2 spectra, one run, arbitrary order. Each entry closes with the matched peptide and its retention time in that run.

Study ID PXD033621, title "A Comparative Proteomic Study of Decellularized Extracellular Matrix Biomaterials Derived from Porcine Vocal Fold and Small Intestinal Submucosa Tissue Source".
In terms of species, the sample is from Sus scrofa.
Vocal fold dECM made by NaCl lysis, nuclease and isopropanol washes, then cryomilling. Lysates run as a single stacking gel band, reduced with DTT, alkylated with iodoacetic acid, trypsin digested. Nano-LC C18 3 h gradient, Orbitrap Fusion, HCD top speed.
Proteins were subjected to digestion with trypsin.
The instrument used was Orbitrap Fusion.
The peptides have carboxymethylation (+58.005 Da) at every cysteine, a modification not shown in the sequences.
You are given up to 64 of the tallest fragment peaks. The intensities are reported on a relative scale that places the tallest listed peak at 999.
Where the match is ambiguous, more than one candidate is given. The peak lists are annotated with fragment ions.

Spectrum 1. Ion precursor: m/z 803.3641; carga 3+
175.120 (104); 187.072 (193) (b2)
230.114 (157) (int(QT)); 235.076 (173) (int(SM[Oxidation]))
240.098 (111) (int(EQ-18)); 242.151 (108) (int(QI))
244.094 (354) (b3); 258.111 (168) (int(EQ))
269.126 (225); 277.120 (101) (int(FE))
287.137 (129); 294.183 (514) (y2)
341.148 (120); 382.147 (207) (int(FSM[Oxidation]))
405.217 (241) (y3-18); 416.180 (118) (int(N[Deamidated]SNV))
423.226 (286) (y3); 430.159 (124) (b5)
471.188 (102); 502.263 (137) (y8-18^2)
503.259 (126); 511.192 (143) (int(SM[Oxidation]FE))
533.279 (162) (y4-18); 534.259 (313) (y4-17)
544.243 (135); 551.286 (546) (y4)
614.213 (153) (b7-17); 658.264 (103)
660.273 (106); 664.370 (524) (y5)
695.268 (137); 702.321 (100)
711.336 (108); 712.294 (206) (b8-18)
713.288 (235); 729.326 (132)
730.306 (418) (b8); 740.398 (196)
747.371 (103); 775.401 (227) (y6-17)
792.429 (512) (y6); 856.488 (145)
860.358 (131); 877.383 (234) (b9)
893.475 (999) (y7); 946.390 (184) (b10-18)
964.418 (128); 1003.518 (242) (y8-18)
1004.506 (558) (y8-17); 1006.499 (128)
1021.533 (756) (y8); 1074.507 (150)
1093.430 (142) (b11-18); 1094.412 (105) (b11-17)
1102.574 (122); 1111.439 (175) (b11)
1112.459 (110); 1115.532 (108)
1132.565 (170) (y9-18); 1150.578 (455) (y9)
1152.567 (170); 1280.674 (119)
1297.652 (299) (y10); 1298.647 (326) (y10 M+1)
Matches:
  ADGAN[Deamidated]SNVFSM[Oxidation]FEQTQIQEFK (good, 95%)
Retention time: 102.4 min

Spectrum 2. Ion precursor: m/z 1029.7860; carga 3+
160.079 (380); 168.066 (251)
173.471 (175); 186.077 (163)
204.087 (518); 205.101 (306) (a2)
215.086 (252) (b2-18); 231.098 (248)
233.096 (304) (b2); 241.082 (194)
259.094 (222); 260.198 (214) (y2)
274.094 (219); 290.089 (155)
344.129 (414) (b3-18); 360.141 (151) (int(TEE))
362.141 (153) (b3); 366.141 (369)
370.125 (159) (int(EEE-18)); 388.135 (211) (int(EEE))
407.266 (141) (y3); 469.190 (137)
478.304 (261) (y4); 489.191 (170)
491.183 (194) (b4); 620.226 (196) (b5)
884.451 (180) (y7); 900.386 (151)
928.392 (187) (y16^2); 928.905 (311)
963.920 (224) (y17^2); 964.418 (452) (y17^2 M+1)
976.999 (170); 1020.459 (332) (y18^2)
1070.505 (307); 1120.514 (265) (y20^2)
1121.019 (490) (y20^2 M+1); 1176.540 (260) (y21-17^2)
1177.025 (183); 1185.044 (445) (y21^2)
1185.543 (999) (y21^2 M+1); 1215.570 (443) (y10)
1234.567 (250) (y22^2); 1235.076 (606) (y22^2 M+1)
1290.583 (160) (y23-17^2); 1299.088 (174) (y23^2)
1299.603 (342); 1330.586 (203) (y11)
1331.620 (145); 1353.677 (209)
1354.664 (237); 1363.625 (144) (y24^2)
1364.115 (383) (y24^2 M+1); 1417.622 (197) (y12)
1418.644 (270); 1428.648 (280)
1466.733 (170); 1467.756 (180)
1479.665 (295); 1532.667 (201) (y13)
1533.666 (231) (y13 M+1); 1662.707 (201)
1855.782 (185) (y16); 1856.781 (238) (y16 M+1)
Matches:
  MTEEEVETVLAGHEDSN[Deamidated]GCINYEAFLK (firm, 99%)
Retention time: 110.2 min